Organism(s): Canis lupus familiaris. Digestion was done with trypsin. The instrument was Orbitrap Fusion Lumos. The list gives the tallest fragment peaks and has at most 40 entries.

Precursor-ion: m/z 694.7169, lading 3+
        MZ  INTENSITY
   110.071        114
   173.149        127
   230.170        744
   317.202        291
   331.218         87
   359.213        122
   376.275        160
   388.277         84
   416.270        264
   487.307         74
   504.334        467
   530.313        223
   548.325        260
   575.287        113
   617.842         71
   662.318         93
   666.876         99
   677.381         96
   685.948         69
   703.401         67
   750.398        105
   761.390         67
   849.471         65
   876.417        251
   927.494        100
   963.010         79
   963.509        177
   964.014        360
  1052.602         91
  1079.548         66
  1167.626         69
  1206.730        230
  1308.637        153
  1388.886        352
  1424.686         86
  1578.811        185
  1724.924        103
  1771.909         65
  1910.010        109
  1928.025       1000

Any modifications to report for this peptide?
Yes. The peptide carries the following: a TMT 6/10/11-plex tag on the N-terminus, a TMT 6/10/11-plex tag on K7 and a TMT 6/10/11-plex tag on K12.

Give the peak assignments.
376.275 (y1 +K[TMT6plex]) | 504.334 (y2 +Q) | 750.398 (y4 +MD) | 849.471 (y5 +V) | 1206.730 (y6 +K[TMT6plex]) | 359.213 (b1 +[TMT6plex]-E) | 575.287 (b3 +SE) | 662.318 (b4 +S) | 761.390 (b5 +V) | 876.417 (b6 +D) | 666.876 (b8(2+) +K[TMT6plex]V) | 1578.811 (b10 +MD) | 487.307 (y2-17) | 331.218 (a1) | 703.401 (internal DK[TMT6plex]VM) | 230.170 (intact tag)

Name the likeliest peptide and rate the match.
[TMT6plex]-ESESVDK[TMT6plex]VMDQK[TMT6plex]
Probability: 0.99
Runners-up: none found

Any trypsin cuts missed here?
The count is 1, after K7.

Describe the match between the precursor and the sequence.
The error is +0.3 ppm relative to the theoretical m/z of 694.7167.